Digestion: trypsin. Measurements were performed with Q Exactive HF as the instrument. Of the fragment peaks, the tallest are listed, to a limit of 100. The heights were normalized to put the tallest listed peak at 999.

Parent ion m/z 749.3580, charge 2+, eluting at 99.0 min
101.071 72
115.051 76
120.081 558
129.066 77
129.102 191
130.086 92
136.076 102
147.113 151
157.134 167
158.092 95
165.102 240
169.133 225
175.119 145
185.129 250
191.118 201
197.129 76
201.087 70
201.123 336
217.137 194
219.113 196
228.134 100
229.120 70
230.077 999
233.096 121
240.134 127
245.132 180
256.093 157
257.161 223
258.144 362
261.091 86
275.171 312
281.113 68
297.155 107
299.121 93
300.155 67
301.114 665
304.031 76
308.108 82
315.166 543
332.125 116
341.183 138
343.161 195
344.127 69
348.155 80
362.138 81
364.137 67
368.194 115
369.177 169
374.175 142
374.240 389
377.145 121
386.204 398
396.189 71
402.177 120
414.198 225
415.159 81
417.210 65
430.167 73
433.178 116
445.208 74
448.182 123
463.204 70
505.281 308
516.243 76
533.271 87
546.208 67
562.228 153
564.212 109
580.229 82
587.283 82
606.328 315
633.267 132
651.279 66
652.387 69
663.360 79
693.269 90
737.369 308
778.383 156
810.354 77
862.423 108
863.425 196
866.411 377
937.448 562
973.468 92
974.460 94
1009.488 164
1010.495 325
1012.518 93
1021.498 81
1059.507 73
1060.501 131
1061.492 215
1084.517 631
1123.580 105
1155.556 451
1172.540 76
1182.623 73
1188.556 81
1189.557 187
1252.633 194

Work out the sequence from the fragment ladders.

Since the precursor at m/z 749.3580 has charge 2+, its neutral mass is 1496.701 Da.

y ions read from the C-terminal end; the starting point is water plus a proton (19.018):
y1 147.113: +128.095 = K
y2 275.171: +128.058 = Q
y3 374.240: +99.069 = V
y4 505.281: +131.041 = M
y5 606.328: +101.047 = T
y6 737.369: +131.041 = M
y7 866.411: +129.042 = E
y8 937.448: +71.037 = A
y9 1084.517: +147.069 = F
y10 1155.556: +71.039 = A
Spacing between the final y ion and MH+: 342.15 = a gap, not read here

b series, N-terminal residue first, counted from a proton (1.007):
b ion 115.051: +114.044 = a mass that would fit N, or G + G
b ion 230.077: +115.026 = D
b ion 343.161: +113.084 = L/I
b ion 414.198: +71.037 = A

Reading, N- to C-terminus: [114.044]DLAFAEMTMVQK (unresolved stretches are given as masses). L = Leu or Ile.

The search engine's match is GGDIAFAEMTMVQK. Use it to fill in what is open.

GG accounts for the 114.044 gap (calc. 114.043).
Whole peptide: calculated 1496.700 Da, measured 1496.701.

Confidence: 0.99
Assignments: imm Q 101.071, b2 115.051, imm F 120.081, y1-H2O 129.102, y1-NH3 130.086, y1 147.113, b3 230.077, y2-H2O 257.161, y2-NH3 258.144, y2 275.171, internal DIA 300.155, a4 315.166, internal AEM 332.125, b4 343.161, internal EMT-H2O 344.127, internal FAE 348.155, internal EMT 362.138, internal MTM 364.137, y3 374.240, a5 386.204, b5-H2O 396.189, b5 414.198, internal AEMT 433.178, internal MTMV 463.204, y4 505.281, y5 606.328, y6 737.369, y7 866.411, y8 937.448, y9 1084.517, y10 1155.556